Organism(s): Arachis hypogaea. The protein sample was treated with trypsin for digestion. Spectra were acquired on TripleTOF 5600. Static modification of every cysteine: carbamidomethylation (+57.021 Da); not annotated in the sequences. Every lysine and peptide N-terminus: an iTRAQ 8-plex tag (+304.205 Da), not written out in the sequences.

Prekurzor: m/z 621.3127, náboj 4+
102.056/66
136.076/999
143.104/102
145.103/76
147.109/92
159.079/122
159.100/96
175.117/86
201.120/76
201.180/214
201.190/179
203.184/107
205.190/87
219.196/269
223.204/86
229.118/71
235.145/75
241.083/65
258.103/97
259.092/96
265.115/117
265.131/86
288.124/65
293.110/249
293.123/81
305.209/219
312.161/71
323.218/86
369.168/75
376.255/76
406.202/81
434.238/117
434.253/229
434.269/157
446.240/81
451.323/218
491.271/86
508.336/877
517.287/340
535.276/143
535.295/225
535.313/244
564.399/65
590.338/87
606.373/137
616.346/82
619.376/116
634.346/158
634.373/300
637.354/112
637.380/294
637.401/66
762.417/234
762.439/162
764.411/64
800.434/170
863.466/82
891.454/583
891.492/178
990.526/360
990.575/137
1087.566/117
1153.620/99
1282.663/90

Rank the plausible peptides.
- ETVQEVYELSAEYEGK (confidence 0.99)

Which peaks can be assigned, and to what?
102.056	immonium E
136.076	immonium Y
229.118	internal-EV
434.253	b1
451.323	y1
508.336	y2
517.287	b2-H2O
535.276	y7-H2O++
535.295	b2
606.373	a3
619.376	y3-H2O
634.373	b3
637.380	y3
762.439	b4
800.434	y4
990.526	b6
1087.566	y7
1153.620	b7
1282.663	b8

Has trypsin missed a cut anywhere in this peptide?
No missed sites.